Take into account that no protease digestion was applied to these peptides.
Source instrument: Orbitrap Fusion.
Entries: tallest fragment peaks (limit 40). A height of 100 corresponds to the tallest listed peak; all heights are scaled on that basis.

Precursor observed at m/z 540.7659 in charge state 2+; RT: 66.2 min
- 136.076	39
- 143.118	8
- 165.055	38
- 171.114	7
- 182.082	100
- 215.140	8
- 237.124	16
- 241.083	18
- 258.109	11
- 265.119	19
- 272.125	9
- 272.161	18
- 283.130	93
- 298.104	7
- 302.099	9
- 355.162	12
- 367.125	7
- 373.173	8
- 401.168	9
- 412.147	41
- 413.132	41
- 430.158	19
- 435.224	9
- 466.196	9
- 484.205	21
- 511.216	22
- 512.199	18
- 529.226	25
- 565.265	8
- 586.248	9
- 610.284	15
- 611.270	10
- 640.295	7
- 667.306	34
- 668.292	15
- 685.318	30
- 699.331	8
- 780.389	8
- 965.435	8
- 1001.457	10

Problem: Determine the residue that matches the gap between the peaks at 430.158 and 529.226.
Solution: They sit 99.068 apart, and that matches valine (V) (residue mass 99.068).

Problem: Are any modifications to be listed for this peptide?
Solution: No.

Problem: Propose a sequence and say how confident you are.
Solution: QEGDVVGITY
Certainty: high, 99%

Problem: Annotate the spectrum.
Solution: y_1 182.082; y_2 283.130; b_2 258.109; b_4 430.158; b_5 529.226; b_7 685.318; y_2-H2O 265.119; y_4-H2O 435.224; b_2-NH3 241.083; b_3-NH3 298.104; b_4-H2O 412.147; b_4-NH3 413.132; b_5-H2O 511.216; b_5-NH3 512.199; b_6-H2O 610.284; b_6-NH3 611.270; b_7-H2O 667.306; b_7-NH3 668.292; b_8-H2O 780.389; GI-CO internal 143.118; GI internal 171.114; IT internal 215.140; GDV internal 272.125; GIT internal 272.161; EGD internal 302.099; EGDV internal 401.168; imm Y 136.076

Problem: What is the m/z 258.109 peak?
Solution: The signal at m/z 258.109 is annotated b_2: the first 2 residues (QE), charge 1+.

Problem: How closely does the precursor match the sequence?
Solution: Using the theoretical m/z of 540.7640, one obtains an error of +3.5 ppm.

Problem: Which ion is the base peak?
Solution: For m/z 182.082, the assignment is y_1: the last residue (Y), charge 1+.